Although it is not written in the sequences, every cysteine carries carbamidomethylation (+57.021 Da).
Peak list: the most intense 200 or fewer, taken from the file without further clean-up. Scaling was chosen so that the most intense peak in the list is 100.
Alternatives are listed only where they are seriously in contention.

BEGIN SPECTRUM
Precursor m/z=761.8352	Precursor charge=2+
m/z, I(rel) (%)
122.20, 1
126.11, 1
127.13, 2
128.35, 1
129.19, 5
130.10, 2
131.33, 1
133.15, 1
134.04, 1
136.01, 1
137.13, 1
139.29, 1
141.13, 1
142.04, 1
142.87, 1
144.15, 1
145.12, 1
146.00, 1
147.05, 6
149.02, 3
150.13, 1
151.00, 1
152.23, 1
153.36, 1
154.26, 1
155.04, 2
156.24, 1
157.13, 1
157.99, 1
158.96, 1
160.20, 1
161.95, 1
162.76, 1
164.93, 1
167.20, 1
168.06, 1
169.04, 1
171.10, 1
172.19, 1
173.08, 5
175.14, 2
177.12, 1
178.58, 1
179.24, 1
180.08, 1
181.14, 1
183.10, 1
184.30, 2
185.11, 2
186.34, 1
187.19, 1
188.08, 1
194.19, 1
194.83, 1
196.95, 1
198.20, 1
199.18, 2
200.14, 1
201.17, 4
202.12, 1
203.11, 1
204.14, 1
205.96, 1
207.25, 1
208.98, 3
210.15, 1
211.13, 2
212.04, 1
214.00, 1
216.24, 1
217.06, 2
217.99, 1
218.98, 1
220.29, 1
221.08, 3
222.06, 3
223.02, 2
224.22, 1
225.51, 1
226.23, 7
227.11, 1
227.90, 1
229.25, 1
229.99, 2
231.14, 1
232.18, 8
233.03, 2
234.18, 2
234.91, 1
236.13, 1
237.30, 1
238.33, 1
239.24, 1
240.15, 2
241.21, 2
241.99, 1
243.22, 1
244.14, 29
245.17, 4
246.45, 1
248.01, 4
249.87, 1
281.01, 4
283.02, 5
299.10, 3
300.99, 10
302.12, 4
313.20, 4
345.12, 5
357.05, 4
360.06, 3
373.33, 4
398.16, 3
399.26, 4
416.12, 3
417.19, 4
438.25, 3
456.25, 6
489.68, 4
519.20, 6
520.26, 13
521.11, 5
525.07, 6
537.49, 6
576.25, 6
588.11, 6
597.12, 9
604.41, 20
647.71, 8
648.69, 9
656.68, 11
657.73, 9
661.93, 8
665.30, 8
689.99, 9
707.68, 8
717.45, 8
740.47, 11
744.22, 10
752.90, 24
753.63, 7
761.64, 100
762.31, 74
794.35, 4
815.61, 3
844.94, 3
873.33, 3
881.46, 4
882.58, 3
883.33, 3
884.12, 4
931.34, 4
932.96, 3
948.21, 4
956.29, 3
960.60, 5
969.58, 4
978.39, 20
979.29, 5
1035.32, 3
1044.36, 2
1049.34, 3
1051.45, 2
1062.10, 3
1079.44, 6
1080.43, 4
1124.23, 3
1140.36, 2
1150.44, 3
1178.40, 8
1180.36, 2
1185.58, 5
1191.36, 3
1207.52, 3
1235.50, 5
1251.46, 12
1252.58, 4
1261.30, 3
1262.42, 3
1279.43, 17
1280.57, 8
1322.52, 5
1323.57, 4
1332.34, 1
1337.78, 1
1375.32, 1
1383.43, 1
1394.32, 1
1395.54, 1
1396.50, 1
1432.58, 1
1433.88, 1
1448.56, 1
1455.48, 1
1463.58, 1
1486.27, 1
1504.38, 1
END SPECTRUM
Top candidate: no peptide assigned
Observed mass: 1521.656 Da

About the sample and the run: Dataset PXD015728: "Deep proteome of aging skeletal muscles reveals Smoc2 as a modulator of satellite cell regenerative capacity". Species sampled: Homo sapiens. Enzyme: trypsin. Measurements were performed with Orbitrap Fusion Lumos as the instrument. Fragment masses are of low resolution, good to about 0.5 m/z.